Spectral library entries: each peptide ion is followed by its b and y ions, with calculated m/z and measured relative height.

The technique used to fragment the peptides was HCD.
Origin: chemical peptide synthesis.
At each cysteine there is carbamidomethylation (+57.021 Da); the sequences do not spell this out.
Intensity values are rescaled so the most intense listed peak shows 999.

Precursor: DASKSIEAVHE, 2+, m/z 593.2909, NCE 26
148.06	68	y1
187.07	95	b2
274.10	68	b3
285.12	999	y2
366.18	21	b7++
384.19	164	y3
402.20	97	b4
455.22	167	y4
456.74	261	y8++
489.23	83	b5
500.26	525	y9++
519.76	900	b10++
535.78	393	y10++
602.31	78	b6
697.35	192	y6
731.36	112	b7
784.38	688	y7
802.39	112	b8
901.46	480	b9
912.48	92	y8
999.51	67	y9

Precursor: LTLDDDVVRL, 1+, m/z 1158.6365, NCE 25
387.27	82	y3
486.34	662	y4
601.37	928	y5
716.39	999	y6
772.37	47	b7
1027.54	266	b9
1045.55	620	y9

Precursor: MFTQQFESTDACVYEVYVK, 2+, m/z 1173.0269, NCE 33
147.11	297	y1
246.18	92	y2
279.12	224	b2
380.16	112	b3
409.24	320	y3
508.22	77	b4
508.31	999	y4
636.28	111	b5
637.36	152	y5
800.42	216	y6
899.49	49	y7
1059.52	99	y8
1130.56	123	y9
1245.58	117	y10
1346.63	48	y11
1433.66	180	y12
1562.70	102	y13

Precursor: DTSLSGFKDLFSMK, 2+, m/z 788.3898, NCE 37
147.11	999	y1
217.08	299	b2
278.15	370	y2
304.11	254	b3
365.19	495	y3
512.25	333	y4
580.29	194	y10++
625.34	379	y5
636.84	39	y11++
680.35	53	y12++
740.36	350	y6
868.46	326	y7
951.44	183	b9
1015.53	154	y8
1064.53	134	b10
1072.55	323	y9
1159.58	520	y10
1272.67	39	y11

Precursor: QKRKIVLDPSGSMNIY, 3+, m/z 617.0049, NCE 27
182.08	281	y1
295.17	56	y2
433.80	7	b7++
491.31	43	b8++
583.36	25	b10++
611.87	47	b11++
654.44	7	b5
655.38	266	b12++
720.90	269	b13++
753.51	9	b6
777.92	999	b14++
834.47	237	b15++
866.59	12	b7
981.62	77	b8

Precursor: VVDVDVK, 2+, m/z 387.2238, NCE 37
147.11	752	y1
199.14	132	b2
246.18	999	y2
314.17	149	b3
361.21	264	y3
460.28	151	y4
528.27	6	b5
575.30	252	y5
674.37	97	y6

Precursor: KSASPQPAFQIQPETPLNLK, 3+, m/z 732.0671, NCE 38
147.11	120	y1
216.13	25	b2
244.17	14	y4++
260.20	96	y2
287.17	42	b3
292.69	23	y5++
300.16	153	b6++
348.69	208	b7++
374.20	61	b4
374.24	267	y3
384.21	152	b8++
456.26	141	y8++
457.74	93	b9++
487.32	58	y4
521.77	36	b10++
578.31	16	b11++
584.38	952	y5
599.31	766	b6
642.34	14	b12++
685.42	319	y6
696.37	23	b7
767.40	565	b8
814.47	115	y7
911.52	999	y8
914.47	281	b9
1039.58	44	y9
1042.53	356	b10
1152.66	35	y10
1155.62	90	b11
1283.67	28	b12

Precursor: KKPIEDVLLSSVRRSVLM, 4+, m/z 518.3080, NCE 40
129.10	386	b2++
150.06	143	y1
234.17	12	b4++
257.20	44	b2
263.14	63	y2
356.21	68	b6++
383.23	31	y10+++
405.74	12	b7++
430.76	15	y7++
467.33	15	b4
474.28	32	y8++
517.79	389	y9++
574.33	920	y10++
596.38	26	b5
605.34	19	y5
605.34	19	y16+++
630.88	999	y11++
680.41	270	y12++
711.40	79	b6
737.92	297	y13++
802.45	91	y14++
810.47	51	b7
811.49	17	b14++
858.99	20	y15++
907.51	15	y16++
1034.58	11	y9

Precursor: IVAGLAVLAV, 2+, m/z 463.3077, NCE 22
118.09	578	y1
189.12	999	y2
213.16	322	b2
284.20	86	b3
302.21	107	y3
454.30	91	b5
525.34	474	b6
624.41	969	b7
737.49	695	b8
808.53	320	b9